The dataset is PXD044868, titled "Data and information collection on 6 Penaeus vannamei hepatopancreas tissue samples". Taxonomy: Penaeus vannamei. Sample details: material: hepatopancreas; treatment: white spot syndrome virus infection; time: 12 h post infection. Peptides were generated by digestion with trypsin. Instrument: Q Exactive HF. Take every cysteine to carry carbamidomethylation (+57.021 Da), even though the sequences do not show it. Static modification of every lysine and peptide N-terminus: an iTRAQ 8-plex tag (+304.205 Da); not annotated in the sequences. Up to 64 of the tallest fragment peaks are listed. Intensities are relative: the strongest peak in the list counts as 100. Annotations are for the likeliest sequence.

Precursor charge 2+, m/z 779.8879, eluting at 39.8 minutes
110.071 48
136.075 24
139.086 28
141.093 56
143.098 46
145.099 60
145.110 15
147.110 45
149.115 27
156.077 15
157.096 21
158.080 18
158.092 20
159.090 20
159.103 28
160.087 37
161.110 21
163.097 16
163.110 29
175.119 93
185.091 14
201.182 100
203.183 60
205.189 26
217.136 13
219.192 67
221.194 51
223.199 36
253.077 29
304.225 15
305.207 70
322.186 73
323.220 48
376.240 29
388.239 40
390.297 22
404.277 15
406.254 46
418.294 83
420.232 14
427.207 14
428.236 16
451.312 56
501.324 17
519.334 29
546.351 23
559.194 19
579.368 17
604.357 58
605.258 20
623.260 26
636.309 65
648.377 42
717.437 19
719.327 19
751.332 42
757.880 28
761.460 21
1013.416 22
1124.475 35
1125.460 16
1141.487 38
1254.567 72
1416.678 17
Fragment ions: {"158.092": "y1-NH3", "175.119": "y1", "322.186": "y2", "390.297": "a1", "418.294": "b1", "546.351": "b2", "636.309": "y5", "751.332": "y6", "1013.416": "y8", "1124.475": "y9-NH3", "1141.487": "y9"}
Proposed sequence: IQFDDNAEFR [0.99]
Elemental formula: C62[13C]7H103N18[15N]O22
Calculated mass: 1557.7730 Da
Backbone bonds with an ion: 6 of 9
Source protein: Succinate--CoA ligase [GDP-forming] subunit beta, mitochondrial (C7M84_020658, A0A423U904)
Position in protein: 252-261
Taxon: Penaeus vannamei
Order taken from the database: F3-D4, N6-E8